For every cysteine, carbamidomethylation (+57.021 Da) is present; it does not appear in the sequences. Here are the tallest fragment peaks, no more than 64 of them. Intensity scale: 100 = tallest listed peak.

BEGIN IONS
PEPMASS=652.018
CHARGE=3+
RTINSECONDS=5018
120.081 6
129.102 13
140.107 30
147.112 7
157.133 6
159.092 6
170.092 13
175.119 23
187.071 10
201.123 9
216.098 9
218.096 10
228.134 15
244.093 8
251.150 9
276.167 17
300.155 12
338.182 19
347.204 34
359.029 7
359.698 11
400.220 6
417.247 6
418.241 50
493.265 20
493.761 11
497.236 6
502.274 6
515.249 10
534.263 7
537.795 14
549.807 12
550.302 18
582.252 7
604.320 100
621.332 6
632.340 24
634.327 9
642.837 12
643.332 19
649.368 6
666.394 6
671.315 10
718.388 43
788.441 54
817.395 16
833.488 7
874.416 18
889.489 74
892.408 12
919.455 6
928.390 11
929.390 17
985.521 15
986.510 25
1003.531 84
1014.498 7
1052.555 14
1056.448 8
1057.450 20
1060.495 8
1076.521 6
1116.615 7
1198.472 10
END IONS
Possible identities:
- EHVK(+56.03)VK(+56.03)TSSQPGFLER | less likely, 35%
Neutral mass: 1953.032 Da
Ion assignments: 120.081 is imm. F | 175.119 is y1 | 338.182 is a3 | 359.698 is y6^2 | 400.220 is y3-NH3 | 417.247 is y3 | 550.302 is b4 | 621.332 is y5 | 632.340 is b5-NH3 | 649.368 is b5 | 718.388 is y6 | 833.488 is b6

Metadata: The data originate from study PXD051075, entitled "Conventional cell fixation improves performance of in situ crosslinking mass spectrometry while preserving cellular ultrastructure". The study covers Escherichia coli and Homo sapiens. The sample: strain: A549; material: cells; treatment: 4% formaldehyde fixation; dose: 1 mM labeling reagent; time: 30 min labeling; medium: Ham's F-12K with 10% FBS. Digestion of the proteins employed trypsin. MS/MS on Orbitrap Eclipse, fragmentation by HCD.